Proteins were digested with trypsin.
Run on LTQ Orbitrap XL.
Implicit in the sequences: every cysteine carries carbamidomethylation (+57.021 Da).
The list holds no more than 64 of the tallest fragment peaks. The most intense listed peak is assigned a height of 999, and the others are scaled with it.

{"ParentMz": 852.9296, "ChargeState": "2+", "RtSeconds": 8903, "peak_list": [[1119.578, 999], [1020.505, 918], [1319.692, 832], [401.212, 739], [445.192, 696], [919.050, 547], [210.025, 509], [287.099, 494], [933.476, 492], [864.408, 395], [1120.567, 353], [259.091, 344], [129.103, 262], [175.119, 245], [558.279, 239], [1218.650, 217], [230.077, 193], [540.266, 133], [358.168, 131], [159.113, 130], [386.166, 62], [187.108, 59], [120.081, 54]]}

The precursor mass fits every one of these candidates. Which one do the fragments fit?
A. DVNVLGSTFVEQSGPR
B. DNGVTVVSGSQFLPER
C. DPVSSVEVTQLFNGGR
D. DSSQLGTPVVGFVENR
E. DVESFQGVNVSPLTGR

B, sequence DNGVTVVSGSQFLPER. The matched b and y ions number 3 for A, 10 for B, 2 for C, 1 for D and 1 for E.

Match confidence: 99%
Fragment annotation:
- 175.119: y1
- 401.212: y3
- 933.476: y8
- 1020.505: y9
- 1119.578: y10
- 1218.650: y11
- 1319.692: y12
- 230.077: b2
- 287.099: b3
- 386.166: b4
- 159.113: internal VS-CO
- 187.108: internal VS
- 120.081: imm F